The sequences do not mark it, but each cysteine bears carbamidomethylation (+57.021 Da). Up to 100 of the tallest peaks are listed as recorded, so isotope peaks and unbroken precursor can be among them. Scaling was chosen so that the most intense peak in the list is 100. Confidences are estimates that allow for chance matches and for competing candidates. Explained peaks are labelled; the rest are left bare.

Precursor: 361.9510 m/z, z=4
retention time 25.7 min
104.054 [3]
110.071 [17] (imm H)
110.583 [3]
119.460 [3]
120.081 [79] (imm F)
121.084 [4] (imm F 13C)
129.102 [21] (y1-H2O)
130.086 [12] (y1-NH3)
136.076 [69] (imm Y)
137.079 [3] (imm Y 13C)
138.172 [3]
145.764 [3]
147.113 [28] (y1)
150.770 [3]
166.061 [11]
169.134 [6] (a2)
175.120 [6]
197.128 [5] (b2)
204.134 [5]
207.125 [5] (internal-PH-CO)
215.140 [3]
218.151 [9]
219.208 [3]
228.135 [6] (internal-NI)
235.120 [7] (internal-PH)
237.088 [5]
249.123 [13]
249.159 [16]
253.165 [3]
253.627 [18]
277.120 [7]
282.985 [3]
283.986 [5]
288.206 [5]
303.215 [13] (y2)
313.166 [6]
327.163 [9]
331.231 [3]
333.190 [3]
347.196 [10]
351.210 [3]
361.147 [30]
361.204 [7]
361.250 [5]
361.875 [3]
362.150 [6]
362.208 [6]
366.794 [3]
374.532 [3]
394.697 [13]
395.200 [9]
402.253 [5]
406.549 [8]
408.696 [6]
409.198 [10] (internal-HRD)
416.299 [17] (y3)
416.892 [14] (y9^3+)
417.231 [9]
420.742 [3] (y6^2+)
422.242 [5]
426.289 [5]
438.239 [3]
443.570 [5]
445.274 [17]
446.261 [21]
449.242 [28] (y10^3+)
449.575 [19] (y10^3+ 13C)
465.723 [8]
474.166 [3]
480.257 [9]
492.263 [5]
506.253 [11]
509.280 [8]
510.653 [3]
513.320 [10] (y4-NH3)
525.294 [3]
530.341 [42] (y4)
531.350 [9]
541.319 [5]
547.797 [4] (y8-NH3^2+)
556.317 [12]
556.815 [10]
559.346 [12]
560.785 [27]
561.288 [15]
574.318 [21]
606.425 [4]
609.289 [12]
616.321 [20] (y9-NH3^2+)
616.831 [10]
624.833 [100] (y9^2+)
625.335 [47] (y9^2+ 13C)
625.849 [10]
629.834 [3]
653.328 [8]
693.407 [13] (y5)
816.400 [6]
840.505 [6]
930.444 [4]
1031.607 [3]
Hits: {"VPHRDFYNIRK": "secure"}
Formula: C66H101N21O16
Theoretical neutral mass: 1443.7735 Da
Matched intensity: 52%
Bond coverage: 8 of 10

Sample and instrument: organism=Homo sapiens. Protein cleavage by trypsin. Fragmentation | HCD.